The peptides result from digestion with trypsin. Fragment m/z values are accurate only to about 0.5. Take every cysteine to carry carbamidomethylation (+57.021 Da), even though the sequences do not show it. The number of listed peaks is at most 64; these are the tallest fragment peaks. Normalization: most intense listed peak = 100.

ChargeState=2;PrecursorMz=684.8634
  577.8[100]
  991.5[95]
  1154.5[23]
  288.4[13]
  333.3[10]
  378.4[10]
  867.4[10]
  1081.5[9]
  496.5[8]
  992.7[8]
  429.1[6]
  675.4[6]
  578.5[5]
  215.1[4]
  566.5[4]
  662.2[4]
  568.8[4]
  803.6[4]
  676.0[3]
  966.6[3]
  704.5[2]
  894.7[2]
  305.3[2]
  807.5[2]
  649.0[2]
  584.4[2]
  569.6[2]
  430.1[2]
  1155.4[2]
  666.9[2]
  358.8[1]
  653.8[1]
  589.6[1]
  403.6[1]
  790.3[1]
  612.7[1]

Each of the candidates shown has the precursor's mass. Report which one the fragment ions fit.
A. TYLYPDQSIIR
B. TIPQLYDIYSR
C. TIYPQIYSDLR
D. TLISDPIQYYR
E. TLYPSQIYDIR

Choice E, TLYPSQIYDIR. b and y ions matched to peaks: 5 for A, 3 for B, 11 for C, 3 for D and 14 for E.

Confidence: firm
Fragment assignments: {"215.1": "b2", "288.4": "y2", "378.4": "b3", "496.5": "y8^2", "566.5": "y4", "577.8": "y9^2", "676.0": "p-H2O^2", "803.6": "b7", "894.7": "y7", "966.6": "b8", "991.5": "y8", "992.7": "y8+i", "1081.5": "b9", "1154.5": "y9", "1155.4": "y9+i"}